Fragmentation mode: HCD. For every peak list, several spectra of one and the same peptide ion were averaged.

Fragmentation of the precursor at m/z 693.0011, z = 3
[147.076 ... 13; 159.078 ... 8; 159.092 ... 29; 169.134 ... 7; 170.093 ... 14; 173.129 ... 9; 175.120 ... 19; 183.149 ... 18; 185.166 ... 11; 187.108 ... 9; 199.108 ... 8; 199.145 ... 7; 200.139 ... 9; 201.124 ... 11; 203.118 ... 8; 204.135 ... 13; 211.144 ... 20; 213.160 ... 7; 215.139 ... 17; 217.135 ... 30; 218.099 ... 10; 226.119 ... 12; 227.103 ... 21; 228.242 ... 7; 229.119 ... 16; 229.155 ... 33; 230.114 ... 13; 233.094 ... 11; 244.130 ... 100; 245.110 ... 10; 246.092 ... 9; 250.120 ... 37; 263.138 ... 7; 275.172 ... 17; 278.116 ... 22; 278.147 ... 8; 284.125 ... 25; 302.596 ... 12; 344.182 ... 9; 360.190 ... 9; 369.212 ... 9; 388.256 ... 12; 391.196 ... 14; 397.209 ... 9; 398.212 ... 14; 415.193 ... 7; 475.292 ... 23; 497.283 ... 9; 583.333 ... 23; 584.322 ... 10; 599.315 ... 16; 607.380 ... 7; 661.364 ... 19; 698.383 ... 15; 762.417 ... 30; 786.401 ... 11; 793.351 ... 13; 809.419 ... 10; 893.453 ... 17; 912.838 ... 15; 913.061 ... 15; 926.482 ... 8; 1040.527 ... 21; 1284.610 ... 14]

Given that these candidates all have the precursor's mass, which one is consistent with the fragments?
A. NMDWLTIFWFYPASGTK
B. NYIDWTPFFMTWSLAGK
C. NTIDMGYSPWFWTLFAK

The answer is B.

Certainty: almost certain
Peak annotations:
mz,ion
159.092,immonium W
187.108,y2-NH3
204.135,y2
250.120,a2
275.172,y3
278.116,b2
388.256,y4
391.196,b3
415.193,int IDW
475.292,y5
661.364,y6
762.417,y7
786.401,y13++
793.351,b6
893.453,y8
1040.527,y9
1284.610,y11